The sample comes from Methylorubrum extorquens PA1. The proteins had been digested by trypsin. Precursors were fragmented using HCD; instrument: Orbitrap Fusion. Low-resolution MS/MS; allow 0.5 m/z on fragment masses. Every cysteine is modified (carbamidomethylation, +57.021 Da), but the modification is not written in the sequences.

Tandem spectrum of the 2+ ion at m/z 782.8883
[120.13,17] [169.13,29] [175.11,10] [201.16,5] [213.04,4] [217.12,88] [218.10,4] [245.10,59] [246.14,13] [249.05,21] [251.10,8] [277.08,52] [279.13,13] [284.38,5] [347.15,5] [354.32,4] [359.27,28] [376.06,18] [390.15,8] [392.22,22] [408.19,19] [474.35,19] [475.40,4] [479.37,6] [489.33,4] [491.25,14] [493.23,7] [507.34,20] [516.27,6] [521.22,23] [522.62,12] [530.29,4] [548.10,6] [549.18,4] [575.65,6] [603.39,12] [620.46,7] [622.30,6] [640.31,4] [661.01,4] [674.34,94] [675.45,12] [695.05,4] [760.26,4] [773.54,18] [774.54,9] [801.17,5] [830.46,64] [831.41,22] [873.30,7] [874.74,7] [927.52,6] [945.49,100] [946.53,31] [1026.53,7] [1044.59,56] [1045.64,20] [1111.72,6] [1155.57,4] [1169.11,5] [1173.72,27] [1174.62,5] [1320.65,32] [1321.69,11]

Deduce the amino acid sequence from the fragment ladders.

Taking the precursor at m/z 782.8883 with its charge of 2+, we get a neutral mass of 1563.762 Da.

y series (read from the C-terminus; start 19.018, water plus a proton):
y1 175.11: +156.09 = R
y2 246.14: +71.03 = A
y3 359.27: +113.13 = L/I
y4 474.35: +115.08 = D
y5 603.39: +129.04 = E
y6 674.34: +70.95 = A
y7 773.54: +99.20 = V
y8 830.46: +56.92 = G
y9 945.49: +115.03 = D
y10 1044.59: +99.10 = V
y11 1173.72: +129.13 = E
y12 1320.65: +146.93 = F
MH+ - last y ion: 244.12 = maybe D + E, or F + P, or L/I + M, or M(+15.99) + P; order not shown

With a proton (1.007) as the starting point, the b ladder from the N-terminus reads:
b2 245.10: +244.09 = maybe D + E, or F + P, or L/I + M, or M(+15.99) + P; order not shown
b3 392.22: +147.12 = F
b4 521.22: +129.00 = E
b5 620.46: +99.24 = V

From these steps alone: <gap 244.09>FEVDGVAEDLAR. Read L as L or I.

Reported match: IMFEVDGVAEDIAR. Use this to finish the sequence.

Gap 244.09 -> IM (244.125)
Total: 1563.760 Da calculated, 1563.762 Da from the precursor.

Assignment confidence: very strong
What each peak is:
120.13 → imm F
175.11 → y1+
217.12 → a2+
245.10 → b2+
246.14 → y2+
359.27 → y3+
392.22 → b3+
474.35 → y4+
475.40 → y4+ iso1
493.23 → a4+
521.22 → b4+
603.39 → y5+
620.46 → b5+
661.01 → y12++
674.34 → y6+
675.45 → y6+ iso1
773.54 → y7+
774.54 → y7+ iso1
830.46 → y8+
831.41 → y8+ iso1
873.30 → b8-H2O+
927.52 → y9-H2O+
945.49 → y9+
946.53 → y9+ iso1
1026.53 → y10-H2O+
1044.59 → y10+
1045.64 → y10+ iso1
1155.57 → y11-H2O+
1173.72 → y11+
1174.62 → y11+ iso1
1320.65 → y12+
1321.69 → y12+ iso1